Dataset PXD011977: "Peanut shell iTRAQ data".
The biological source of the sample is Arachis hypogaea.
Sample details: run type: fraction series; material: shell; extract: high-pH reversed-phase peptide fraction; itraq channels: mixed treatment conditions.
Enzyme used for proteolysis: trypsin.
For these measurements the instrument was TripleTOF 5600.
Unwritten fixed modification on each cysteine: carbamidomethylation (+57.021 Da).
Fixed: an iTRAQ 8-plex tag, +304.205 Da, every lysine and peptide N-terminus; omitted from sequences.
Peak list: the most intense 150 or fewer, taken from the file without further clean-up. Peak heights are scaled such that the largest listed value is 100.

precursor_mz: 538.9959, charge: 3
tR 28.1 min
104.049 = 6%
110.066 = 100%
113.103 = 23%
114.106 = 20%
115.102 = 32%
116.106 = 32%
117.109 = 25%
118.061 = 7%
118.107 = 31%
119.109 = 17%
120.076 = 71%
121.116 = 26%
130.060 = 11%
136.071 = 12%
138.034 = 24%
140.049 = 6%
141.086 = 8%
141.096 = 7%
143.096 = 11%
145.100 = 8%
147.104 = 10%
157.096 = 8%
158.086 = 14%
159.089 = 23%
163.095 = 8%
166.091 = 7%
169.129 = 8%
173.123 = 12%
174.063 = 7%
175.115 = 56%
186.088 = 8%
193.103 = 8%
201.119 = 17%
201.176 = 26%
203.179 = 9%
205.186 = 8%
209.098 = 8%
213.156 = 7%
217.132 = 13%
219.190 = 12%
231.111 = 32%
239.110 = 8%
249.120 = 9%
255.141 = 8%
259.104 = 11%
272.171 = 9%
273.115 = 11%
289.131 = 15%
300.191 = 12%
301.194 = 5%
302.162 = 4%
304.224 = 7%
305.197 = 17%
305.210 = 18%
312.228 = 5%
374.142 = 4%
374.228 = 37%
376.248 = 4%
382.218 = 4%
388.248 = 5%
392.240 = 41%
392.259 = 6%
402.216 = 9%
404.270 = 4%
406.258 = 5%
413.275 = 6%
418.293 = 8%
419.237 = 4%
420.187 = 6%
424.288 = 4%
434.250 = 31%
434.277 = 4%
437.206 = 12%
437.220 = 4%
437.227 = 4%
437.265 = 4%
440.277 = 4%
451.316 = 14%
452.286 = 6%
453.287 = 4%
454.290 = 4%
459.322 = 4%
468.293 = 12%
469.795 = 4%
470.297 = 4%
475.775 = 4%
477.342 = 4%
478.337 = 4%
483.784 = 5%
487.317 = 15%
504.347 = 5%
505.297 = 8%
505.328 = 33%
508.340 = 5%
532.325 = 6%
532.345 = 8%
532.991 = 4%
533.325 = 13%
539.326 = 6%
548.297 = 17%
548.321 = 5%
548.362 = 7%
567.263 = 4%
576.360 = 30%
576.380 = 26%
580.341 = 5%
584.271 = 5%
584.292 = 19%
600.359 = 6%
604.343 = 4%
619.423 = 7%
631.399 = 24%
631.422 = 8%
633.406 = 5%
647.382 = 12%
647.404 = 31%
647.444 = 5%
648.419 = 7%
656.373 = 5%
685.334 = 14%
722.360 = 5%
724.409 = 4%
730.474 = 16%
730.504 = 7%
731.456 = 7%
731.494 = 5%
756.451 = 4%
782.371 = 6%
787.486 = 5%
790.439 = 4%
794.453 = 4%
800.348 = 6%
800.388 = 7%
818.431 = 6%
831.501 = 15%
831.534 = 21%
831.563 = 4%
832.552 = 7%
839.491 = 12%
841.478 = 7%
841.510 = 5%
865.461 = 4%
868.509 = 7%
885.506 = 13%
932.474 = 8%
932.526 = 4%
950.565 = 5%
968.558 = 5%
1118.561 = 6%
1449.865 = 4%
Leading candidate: SIAAHTVVLLMR
Reliability: very strong, 99%
Not ruled out: -
Modified residues: only the fixed ones
Molecular formula: C65[13C]7H127N20[15N]O18S
Theoretical neutral mass: 1613.9594 Da
Error: +4.0 ppm
Cleavages seen: 10 of 11
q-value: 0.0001
Source protein: 2-C-methyl-D-erythritol 2,4-cyclodiphosphate synthase (Ahy_A05g024655, A0A445D6B6)
Protein positions: 220-231
Neutral mass: 1613.966 Da
Stretches of unproven order: L10-M11
Fragment matches: 175.115 is y1, 419.237 is y3, 532.325 is y4, 631.399 is y5, 730.474 is y6, 831.501 is y7, 968.558 is y8, 392.240 is b1, 505.328 is b2, 576.360 is b3, 647.404 is b4, 885.506 is b6, 289.131 is y2-NH3, 402.216 is y3-NH3, 950.565 is y8-H2O, 475.775 is y8-H2O++, 487.317 is b2-H2O, 434.250 is b6-H2O++, 483.784 is b7-H2O++, 548.362 is a3, 532.991 is precursor-H2O+++, 533.325 is precursor-NH3+++, 300.191 is internal TVV, 312.228 is internal VVL, 413.275 is internal TVVL, 305.210 is tag ion, 113.103 is reporter ion, 114.106 is reporter ion, 115.102 is reporter ion, 116.106 is reporter ion, 117.109 is reporter ion, 118.107 is reporter ion, 119.109 is reporter ion, 121.116 is reporter ion, 301.194 is internal TVV isotope